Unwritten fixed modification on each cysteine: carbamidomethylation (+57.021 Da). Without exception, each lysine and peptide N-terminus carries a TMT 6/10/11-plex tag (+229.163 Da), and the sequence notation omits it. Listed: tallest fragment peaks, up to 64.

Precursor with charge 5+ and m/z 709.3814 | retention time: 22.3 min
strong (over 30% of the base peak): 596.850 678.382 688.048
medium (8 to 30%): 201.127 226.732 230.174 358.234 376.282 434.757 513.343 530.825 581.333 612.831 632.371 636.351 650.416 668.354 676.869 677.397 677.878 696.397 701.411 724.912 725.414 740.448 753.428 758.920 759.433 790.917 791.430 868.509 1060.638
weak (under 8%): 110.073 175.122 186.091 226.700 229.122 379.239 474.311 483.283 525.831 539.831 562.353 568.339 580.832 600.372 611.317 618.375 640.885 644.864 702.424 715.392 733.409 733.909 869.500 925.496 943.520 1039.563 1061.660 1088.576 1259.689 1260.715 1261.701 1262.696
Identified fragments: 376.282 y_1 +K | 513.343 y_2 +H | 650.416 y_3 +H | 1039.563 y_6 +EM[Oxidation]L | 612.831 y_8++ +AN | 676.869 y_9++ +Q | 733.409 y_10++ +I | 790.917 y_11++ +D | 740.448 b_4 | 868.509 b_5 +Q | 434.757 b_5++ | 483.283 b_6++ +P | 539.831 b_7++ +L | 568.339 b_8++ +G | 596.850 b_9++ +G | 632.371 b_10++ +A | 696.397 b_11++ +Q | 724.912 b_12++ +G | 753.428 b_13++ +G | 925.496 b_16++ +QTD | 580.832 y_8-CH4SO++ | 644.864 y_9-CH4SO++ | 668.354 y_9-NH3++ | 701.411 y_10-CH4SO++ | 758.920 y_11-CH4SO++ | 1060.638 b_7-H2O | 530.825 b_7-H2O++ | 186.091 internal-QG | 201.127 internal-DI-CO | 229.122 internal-DI | 110.073 imm H | 230.174 intact tag | 581.333 y_8-CH4SO++ M+1 | 725.414 b_12++ M+1 | 733.909 y_10++ M+1 | 759.433 y_11-CH4SO++ M+1 | 791.430 y_11++ M+1 | 869.500 b_5 M+1
Candidate sequences:
#1 IM[Oxidation]IHQPLGGAQGGQTDIDIQANEM[Oxidation]LHHK [0.98]
PTMs: oxidation on M2 and oxidation on M24 | Share of listed intensity explained: 59% | Order taken from the database: I1-H4, Q14-D16, A21-N22, E23-L25

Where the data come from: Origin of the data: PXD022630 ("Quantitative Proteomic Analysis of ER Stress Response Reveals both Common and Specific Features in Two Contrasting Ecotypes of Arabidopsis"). Taxon: Arabidopsis thaliana. Recorded for this sample: material: whole seedlings. Proteins were subjected to digestion with trypsin. Acquisition details: instrument Q Exactive, fragmentation HCD.